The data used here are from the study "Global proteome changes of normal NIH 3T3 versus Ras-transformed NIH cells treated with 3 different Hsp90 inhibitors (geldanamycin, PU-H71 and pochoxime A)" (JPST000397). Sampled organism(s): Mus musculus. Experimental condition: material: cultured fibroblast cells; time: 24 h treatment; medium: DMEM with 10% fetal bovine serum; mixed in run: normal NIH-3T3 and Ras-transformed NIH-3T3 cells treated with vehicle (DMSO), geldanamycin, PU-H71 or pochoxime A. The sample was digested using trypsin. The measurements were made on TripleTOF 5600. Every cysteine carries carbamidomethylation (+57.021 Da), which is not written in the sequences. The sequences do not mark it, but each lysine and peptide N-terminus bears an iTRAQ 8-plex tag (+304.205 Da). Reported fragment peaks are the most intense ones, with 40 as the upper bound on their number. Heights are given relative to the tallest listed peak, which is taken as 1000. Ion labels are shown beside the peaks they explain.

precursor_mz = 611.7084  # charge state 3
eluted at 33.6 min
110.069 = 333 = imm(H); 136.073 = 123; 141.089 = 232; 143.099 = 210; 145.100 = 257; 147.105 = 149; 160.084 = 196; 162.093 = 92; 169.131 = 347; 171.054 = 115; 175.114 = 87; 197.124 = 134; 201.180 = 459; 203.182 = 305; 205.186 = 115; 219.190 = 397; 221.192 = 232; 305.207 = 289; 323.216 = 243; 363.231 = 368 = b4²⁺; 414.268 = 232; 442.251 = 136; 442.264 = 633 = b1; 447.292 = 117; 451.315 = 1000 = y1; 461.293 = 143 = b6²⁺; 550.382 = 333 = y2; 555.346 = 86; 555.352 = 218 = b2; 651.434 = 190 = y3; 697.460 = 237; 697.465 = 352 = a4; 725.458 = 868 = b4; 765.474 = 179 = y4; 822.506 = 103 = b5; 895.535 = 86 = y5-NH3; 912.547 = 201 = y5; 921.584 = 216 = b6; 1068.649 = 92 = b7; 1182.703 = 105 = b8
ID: HLGLPVFNTVK
How sure: 99%
Formula: C72[13C]14H141N21[15N]2O20; Error: -5.4 ppm; Explained intensity: 53%; Precursor neutral mass: 1832.103 Da